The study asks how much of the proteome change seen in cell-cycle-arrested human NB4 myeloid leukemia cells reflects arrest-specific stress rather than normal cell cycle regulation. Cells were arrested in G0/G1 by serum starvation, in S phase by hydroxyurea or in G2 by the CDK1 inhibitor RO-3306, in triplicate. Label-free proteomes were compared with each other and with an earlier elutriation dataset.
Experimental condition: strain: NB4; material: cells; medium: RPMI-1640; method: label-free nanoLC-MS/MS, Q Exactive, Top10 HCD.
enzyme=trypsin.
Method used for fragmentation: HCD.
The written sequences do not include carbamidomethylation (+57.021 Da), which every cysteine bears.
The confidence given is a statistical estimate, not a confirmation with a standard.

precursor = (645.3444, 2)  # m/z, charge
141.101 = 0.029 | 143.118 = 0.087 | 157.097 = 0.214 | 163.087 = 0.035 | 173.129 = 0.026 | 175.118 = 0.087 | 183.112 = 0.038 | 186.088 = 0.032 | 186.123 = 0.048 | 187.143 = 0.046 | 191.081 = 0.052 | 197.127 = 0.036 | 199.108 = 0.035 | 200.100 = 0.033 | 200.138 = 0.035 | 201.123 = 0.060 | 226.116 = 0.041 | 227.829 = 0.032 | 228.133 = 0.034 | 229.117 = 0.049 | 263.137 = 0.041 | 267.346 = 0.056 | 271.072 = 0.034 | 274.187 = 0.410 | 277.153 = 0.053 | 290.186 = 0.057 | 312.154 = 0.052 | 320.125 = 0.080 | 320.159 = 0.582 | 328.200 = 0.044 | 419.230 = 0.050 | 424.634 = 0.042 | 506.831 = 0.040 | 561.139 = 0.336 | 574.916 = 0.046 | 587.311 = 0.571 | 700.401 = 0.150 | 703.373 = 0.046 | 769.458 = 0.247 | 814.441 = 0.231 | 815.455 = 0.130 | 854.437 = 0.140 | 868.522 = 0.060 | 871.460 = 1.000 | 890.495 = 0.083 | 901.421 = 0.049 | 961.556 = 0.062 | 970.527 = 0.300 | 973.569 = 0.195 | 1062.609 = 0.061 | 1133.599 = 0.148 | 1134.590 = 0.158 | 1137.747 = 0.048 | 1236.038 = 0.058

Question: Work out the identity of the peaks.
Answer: y1 +R at 175.118; y2 +V at 274.187; y5 +PTD at 587.311; y6 +L at 700.401; y7 +N at 814.441; y8 +G at 871.460; y9 +V at 970.527; y10 +Y at 1133.599; b1 +(+43.01)-I at 157.097; b2 +Y at 320.159; b3 +V at 419.230; b6 +GNL at 703.373; y8-NH3 at 854.437; int PT at 199.108; int NL-CO at 200.138; int NL at 228.133; int YV at 263.137

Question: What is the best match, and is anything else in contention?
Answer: (+43.01)-IYVGNLPTDVR
How sure: 0.99